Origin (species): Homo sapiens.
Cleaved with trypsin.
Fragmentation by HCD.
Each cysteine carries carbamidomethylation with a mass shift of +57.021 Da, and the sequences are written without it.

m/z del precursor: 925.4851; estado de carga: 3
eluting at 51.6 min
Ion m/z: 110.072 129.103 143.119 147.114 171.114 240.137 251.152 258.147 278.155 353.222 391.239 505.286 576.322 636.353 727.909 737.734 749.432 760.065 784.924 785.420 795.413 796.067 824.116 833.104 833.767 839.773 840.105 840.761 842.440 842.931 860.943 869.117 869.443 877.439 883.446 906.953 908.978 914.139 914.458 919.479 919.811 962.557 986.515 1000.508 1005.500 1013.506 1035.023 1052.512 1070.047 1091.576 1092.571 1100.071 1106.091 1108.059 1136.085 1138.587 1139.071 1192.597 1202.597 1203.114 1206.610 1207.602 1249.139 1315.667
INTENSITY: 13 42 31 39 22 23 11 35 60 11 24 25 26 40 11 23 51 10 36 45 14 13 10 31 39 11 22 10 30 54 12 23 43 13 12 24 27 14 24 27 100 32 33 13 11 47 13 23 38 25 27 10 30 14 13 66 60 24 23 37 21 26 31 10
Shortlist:
1. GLSLQHIGRPHSGIDDCKNIANIMK, probability 99%
Mods: only the fixed ones
Chemical formula: C117H196N38O36S2
Precursor error: +7.9 ppm
Intensity explained: 65%
Precursor neutral mass: 2773.433 Da
Residues the ladder does not order: G1-L2, G8-R9, P10-D15, C17-K18, N19-I20
Annotation: H immonium at 110.072, y1-H2O+ at 129.103, a2+ at 143.119, y1+ at 147.114, b2+ at 171.114, b3-H2O+ at 240.137, int HI at 251.152, b3+ at 258.147, y2+ at 278.155, b4-H2O+ at 353.222, y3+ at 391.239, y4+ at 505.286, y5+ at 576.322, b6+ at 636.353, b7+ at 749.432, b15++ at 784.924, b15++ isotope at 785.420, y22+++ at 839.773, y22+++ isotope at 840.105, b16++ at 842.440, y16++ at 906.953, p-H2O+++ at 919.479, p-NH3+++ at 919.811, b9+ at 962.557, b18++ at 986.515, y18++ at 1013.506, b19-NH3++ at 1035.023, y19++ at 1070.047, y9+ at 1091.576, y9+ isotope at 1092.571, b20++ at 1100.071, y20++ at 1138.587, b22++ at 1192.597, y21++ at 1202.597, y10+ at 1206.610, b23++ at 1249.139